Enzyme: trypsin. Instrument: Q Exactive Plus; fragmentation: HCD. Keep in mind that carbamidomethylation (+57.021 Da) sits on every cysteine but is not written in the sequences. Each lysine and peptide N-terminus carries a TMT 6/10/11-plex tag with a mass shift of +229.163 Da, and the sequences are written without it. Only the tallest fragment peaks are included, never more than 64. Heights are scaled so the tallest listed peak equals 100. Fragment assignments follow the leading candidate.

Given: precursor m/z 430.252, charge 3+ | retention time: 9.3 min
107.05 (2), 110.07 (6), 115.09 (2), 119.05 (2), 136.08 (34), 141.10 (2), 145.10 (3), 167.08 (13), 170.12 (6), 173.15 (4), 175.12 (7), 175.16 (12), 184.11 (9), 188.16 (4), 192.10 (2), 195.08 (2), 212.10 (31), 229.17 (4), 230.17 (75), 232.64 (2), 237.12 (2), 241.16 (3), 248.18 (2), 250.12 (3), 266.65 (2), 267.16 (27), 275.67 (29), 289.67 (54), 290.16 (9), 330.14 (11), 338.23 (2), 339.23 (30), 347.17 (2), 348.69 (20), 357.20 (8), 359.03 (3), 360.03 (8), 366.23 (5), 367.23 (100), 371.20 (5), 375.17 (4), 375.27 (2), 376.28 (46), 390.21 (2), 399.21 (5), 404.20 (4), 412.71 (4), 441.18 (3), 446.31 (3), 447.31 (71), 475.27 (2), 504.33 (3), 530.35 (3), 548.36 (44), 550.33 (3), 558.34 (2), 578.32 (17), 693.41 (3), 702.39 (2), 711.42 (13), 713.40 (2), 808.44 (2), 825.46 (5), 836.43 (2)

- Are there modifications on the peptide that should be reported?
  No reportable modification.

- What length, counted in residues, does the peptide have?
  The peptide has 7 residues.

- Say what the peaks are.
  [(110.07, "Imm-H"), (136.08, "Imm-Y"), (184.11, "internal-PN-CO"), (212.10, "internal-PN"), (230.17, "tag ion"), (232.64, "b2++"), (289.67, "b3++"), (339.23, "a1"), (367.23, "b1"), (371.20, "b4++"), (375.17, "internal-PNY"), (376.28, "y1"), (412.71, "b5-H2O++"), (447.31, "y2"), (530.35, "y3-H2O"), (548.36, "y3"), (550.33, "a3"), (578.32, "b3"), (693.41, "y4-H2O"), (711.42, "y4"), (808.44, "y5-NH3"), (825.46, "y5")]

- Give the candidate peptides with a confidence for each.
  HPNYTAK
ID confidence: 99%

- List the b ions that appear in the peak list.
  b1, b2, b3 and b4.

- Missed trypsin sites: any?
  Missed sites: 0.

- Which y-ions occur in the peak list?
  y1, y2, y3, y4 and y5.